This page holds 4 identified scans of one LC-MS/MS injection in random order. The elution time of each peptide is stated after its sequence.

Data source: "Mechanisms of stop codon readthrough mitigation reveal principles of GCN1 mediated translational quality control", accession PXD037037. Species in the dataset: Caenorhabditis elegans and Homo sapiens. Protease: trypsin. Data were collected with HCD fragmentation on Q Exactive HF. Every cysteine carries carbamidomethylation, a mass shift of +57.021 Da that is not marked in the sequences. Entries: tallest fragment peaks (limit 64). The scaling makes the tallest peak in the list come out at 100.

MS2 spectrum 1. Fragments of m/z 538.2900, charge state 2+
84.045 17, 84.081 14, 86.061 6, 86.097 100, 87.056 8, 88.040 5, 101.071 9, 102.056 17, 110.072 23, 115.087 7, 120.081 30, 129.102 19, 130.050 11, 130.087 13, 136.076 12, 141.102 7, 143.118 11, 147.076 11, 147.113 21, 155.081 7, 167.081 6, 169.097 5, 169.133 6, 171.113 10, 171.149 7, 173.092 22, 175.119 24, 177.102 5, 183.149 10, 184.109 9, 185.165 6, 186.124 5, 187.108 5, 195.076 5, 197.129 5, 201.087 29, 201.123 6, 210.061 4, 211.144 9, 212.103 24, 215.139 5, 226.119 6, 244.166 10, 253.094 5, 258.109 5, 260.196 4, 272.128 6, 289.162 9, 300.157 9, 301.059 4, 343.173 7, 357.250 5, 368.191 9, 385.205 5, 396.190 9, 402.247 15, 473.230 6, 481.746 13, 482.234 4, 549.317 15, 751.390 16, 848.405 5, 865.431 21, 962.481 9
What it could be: {"IPNW[+15.9949]FLNR": 0.90}
Explained peaks: 175.119 (y1); 289.162 (y2); 402.247 (y3); 549.317 (y4); 751.390 (y5); 865.431 (y6); 962.481 (y7); 481.746 (y7^2+); 211.144 (b2); 848.405 (y6-NH3); 473.230 (y7-NH3^2+); 183.149 (a2); 86.097 (imm(L/I)); 87.056 (imm(N)); 120.081 (imm(F))
Recorded at 121.4 min

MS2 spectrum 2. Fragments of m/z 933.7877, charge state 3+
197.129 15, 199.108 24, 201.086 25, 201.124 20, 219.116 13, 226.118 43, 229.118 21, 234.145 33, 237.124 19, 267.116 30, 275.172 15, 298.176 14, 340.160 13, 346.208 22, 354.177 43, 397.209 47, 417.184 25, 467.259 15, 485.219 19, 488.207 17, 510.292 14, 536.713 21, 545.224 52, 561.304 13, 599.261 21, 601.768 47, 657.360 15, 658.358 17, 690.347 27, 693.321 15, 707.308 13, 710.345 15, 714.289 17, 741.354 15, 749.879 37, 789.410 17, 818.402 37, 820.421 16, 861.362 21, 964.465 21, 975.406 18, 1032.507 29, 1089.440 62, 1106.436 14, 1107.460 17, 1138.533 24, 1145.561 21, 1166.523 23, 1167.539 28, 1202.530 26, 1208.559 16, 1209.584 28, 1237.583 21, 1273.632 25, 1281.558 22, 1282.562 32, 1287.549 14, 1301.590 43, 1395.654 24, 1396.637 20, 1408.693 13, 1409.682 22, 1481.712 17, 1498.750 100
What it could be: {"HSM[+15.9949]LNN[+0.9840]FNNIVPQQLNEVENTAQK": 0.85, "H[+15.9949]SMLNN[+0.9840]FNNIVPQQLNEVENTAQK": 0.10}
Explained peaks (best match): 275.172 (y2); 346.208 (y3); 561.304 (y5); 690.347 (y6); 789.410 (y7); 1032.507 (y9); 1273.632 (y11); 1498.750 (y13); 749.879 (y13^2+); 485.219 (b4); 599.261 (b5); 714.289 (b6); 861.362 (b7); 975.406 (b8); 488.207 (b8^2+); 1089.440 (b9); 545.224 (b9^2+); 1202.530 (b10); 601.768 (b10^2+); 1301.590 (b11); 1481.712 (y13-NH3); 741.354 (y13-NH3^2+); 536.713 (b9-NH3^2+); 1138.533 (b10-CH4SO); 197.129 (int. VP); 201.124 (int. EV-CO); 226.118 (int. PQ); 229.118 (int. EV); 354.177 (int. PQQ); 467.259 (int. PQQL); 710.345 (int. PQQLNE)
Recorded at 134.2 min

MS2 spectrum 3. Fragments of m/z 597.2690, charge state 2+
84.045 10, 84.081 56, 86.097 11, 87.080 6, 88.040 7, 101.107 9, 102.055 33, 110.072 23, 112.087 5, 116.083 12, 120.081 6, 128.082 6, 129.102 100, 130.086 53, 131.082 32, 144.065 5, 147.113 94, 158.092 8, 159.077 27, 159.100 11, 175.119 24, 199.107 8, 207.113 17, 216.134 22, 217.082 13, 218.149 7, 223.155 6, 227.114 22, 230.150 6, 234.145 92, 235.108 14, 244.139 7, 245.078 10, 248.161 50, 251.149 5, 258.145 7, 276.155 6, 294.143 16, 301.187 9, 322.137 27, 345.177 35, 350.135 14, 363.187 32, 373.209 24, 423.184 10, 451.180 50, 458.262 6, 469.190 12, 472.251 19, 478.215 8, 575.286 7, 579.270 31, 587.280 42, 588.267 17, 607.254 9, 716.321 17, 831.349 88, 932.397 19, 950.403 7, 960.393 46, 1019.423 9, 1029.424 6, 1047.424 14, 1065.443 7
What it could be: {"SRIDDEDESK": 0.99}
Explained peaks: 147.113 (y1); 234.145 (y2); 363.187 (y3); 478.215 (y4); 607.254 (y5); 950.403 (y8); 244.139 (b2); 472.251 (b4); 587.280 (b5); 294.143 (b5^2+); 716.321 (b6); 831.349 (b7); 960.393 (b8); 1047.424 (b9); 129.102 (y1-H2O); 130.086 (y1-NH3); 216.134 (y2-H2O); 345.177 (y3-H2O); 227.114 (b2-NH3); 932.397 (a8); 1019.423 (a9); 588.267 (precursor-H2O^2+); 217.082 (int. ES); 245.078 (int. DE); 84.045 (imm(E-H2O)); 84.081 (imm(K-NH3)); 86.097 (imm(L/I)); 88.040 (imm(D)); 101.107 (imm(K)); 102.055 (imm(E)); 112.087 (imm(R-NH3))
Recorded at 10.4 min

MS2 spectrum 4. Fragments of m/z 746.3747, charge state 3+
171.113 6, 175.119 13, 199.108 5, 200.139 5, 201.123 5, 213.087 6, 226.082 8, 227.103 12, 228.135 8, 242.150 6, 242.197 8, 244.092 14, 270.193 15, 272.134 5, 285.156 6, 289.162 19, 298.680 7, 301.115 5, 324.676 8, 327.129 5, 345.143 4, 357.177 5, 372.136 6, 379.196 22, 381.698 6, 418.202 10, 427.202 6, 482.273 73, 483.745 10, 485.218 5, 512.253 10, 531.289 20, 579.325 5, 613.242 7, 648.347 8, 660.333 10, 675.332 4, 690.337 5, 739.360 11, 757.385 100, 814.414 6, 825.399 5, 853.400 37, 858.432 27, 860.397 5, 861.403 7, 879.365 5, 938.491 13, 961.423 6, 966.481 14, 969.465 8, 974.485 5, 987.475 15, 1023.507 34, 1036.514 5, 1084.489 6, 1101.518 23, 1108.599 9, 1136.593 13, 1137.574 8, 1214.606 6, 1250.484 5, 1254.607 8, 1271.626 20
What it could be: {"RIPDPCNIGLNETPEIENR": 0.99}
Explained peaks: 175.119 (y1); 289.162 (y2); 418.202 (y3); 531.289 (y4); 660.333 (y5); 757.385 (y6); 379.196 (y6^2+); 858.432 (y7); 987.475 (y8); 1101.518 (y9); 1214.606 (y10); 1271.626 (y11); 270.193 (b2); 482.273 (b4); 579.325 (b5); 739.360 (b6); 853.400 (b7); 427.202 (b7^2+); 966.481 (b8); 483.745 (b8^2+); 1023.507 (b9); 512.253 (b9^2+); 1136.593 (b10); 690.337 (b12^2+); 272.134 (y2-NH3); 969.465 (y8-H2O); 1084.489 (y9-NH3); 1254.607 (y11-NH3); 242.197 (a2); 825.399 (a7); 938.491 (a8); 1108.599 (a10); 171.113 (int. IG); 199.108 (int. TP); 200.139 (int. NI-CO); 213.087 (int. PD); 226.082 (int. NE-H2O); 227.103 (int. PE); 228.135 (int. NI); 244.092 (int. NE); 285.156 (int. NIG); 327.129 (int. NET-H2O); 345.143 (int. NET); 357.177 (int. LNE); 372.136 (int. PCN); 485.218 (int. PCNI)
Recorded at 106.7 min